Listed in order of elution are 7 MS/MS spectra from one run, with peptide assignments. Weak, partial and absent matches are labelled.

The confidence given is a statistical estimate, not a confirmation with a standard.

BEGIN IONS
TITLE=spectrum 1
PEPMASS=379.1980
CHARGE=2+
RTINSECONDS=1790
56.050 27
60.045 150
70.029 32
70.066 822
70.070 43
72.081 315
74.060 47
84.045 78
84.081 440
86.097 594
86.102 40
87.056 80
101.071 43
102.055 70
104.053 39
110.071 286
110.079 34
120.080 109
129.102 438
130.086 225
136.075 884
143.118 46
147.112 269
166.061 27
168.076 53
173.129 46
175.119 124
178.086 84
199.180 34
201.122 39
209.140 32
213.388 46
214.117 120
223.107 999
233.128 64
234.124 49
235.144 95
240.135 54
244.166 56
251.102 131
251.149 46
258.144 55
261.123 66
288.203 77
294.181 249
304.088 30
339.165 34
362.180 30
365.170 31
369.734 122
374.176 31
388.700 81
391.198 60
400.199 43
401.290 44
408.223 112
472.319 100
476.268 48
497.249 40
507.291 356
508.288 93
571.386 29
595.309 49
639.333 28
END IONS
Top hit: unassigned

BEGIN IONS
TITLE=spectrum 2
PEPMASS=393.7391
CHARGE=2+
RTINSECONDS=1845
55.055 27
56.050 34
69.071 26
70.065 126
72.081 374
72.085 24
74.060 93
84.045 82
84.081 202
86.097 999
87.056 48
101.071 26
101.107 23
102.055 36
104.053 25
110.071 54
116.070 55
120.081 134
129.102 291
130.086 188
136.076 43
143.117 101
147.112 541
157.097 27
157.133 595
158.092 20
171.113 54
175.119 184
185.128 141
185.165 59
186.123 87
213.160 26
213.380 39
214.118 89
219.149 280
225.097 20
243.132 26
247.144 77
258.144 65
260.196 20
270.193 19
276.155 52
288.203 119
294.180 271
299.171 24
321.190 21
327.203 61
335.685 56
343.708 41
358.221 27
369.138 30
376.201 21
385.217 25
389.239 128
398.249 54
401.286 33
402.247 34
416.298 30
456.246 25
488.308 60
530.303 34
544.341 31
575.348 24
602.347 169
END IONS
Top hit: ALNVLEK
Confidence: medium
Other contenders: ALVNIEK - very low
Peak identities under the best match:
- 72.081: Imm-V
- 84.045: Imm-E-H2O
- 84.081: Imm-K-NH3
- 86.097: Imm-L/I
- 87.056: Imm-N
- 101.107: Imm-K
- 102.055: Imm-E
- 129.102: y1-H2O
- 130.086: y1-NH3
- 147.112: y1
- 157.133: a2
- 185.128: b2
- 185.165: internal VL-CO
- 186.123: internal NV-CO
- 213.160: internal VL
- 214.118: internal NV
- 243.132: internal LE
- 258.144: y2-H2O
- 276.155: y2
- 299.171: b3
- 327.203: internal LNV
- 358.221: y6²⁺
- 389.239: y3
- 456.246: internal NVLE
- 488.308: y4
- 602.347: y5

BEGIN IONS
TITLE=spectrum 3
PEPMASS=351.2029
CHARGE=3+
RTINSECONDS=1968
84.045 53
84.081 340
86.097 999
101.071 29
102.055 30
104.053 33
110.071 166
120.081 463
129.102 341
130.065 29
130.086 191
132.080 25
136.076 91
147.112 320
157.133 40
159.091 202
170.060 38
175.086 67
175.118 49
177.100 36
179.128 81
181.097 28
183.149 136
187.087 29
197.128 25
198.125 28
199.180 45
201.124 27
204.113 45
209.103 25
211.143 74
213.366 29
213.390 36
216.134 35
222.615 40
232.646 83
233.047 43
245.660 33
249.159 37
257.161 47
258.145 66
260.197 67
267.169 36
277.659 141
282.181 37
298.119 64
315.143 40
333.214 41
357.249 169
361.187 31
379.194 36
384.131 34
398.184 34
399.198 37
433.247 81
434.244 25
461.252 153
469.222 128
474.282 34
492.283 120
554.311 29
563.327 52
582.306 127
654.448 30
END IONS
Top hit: KISYNWLK
Confidence: very low
Peak identities:
- 84.081: Imm-K-NH3
- 86.097: Imm-L/I
- 129.102: y1-H2O
- 130.086: y1-NH3
- 136.076: Imm-Y
- 147.112: y1
- 159.091: Imm-W
- 260.197: y2
- 492.283: b4
Another precursor seems to contribute: IM[+15.9949]HAILPLK (3+, m/z 351.22): y3 357.249, b3 398.184, b4 469.222, b5 582.306

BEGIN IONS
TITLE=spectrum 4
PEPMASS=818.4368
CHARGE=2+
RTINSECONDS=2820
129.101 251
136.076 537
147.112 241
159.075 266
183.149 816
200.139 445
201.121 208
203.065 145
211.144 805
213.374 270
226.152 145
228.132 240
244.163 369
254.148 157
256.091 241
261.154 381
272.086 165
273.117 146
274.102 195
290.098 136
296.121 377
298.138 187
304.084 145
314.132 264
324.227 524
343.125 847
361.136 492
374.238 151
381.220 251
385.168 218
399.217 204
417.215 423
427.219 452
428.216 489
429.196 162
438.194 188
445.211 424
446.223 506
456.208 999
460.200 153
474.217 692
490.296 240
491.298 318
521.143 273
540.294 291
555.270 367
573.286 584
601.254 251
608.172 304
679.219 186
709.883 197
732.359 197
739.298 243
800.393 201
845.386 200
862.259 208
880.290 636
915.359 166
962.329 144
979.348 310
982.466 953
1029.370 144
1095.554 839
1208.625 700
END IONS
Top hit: unassigned

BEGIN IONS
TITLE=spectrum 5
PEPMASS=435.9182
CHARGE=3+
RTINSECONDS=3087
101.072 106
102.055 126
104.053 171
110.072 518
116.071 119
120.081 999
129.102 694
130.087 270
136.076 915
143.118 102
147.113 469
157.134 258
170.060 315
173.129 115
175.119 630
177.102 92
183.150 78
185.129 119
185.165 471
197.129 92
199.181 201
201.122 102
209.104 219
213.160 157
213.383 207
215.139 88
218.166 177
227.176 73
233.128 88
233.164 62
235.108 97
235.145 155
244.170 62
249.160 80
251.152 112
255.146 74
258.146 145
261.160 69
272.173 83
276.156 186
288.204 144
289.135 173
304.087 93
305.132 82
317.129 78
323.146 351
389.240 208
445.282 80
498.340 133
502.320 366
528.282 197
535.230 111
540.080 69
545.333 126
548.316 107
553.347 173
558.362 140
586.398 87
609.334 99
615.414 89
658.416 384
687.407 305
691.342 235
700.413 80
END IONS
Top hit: KNGLDYLILEK
Confidence: fairly high
Chemical formula: C60H100N14O18
Peak identities:
- 102.055: Imm-E
- 129.102: y1-H2O
- 130.087: y1-NH3
- 136.076: Imm-Y
- 147.113: y1
- 258.146: y2-H2O
- 272.173: a3
- 276.156: y2
- 389.240: y3
- 502.320: y4
- 528.282: b5
- 615.414: y5
- 691.342: b6

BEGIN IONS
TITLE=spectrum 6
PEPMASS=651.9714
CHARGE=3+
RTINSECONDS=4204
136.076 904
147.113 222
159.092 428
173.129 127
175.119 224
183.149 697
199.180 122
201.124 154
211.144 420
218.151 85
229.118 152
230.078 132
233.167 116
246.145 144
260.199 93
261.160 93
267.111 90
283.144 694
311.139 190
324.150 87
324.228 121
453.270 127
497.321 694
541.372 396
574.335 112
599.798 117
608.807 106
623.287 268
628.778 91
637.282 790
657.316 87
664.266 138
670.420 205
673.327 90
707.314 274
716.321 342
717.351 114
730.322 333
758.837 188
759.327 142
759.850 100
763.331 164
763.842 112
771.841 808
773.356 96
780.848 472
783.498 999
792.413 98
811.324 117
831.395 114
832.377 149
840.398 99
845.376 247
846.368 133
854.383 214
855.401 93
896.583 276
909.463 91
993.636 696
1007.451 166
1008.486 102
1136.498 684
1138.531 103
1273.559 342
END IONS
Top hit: no peptide assigned

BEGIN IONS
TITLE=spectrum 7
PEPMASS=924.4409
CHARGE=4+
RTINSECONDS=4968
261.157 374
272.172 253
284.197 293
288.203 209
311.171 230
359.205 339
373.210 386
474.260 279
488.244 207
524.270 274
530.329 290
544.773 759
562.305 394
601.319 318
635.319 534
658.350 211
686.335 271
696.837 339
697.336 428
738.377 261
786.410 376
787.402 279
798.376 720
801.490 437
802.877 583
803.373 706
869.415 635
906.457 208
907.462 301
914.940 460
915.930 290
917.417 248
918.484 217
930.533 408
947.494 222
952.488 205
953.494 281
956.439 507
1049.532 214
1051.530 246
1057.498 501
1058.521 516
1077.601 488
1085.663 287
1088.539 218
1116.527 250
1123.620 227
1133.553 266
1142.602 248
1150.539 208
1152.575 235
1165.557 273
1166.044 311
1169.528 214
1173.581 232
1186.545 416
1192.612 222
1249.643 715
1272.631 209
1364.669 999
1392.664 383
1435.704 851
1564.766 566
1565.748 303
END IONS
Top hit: no confident match
Several fragments fit a peptide of similar m/z: ALVEADGDFESAIEILR (2+, m/z 924.47): b3 284.197, y2 288.203, y4 530.329, y9 1077.601, y11 1249.643, y12 1364.669, y13 1435.704

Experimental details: The sample material stems from Maribacter sp. MAR_2009_72. The sample: strain: MAR_2009_72 (DSM 29384); material: cells; medium: HaHa_100V with 0.3 g/L casamino acids; treatment: galactose; dose: 2 g/L; time: harvest at OD600 0.25. Cleaved with trypsin. Spectra from Q Exactive HF, fragmentation method HCD.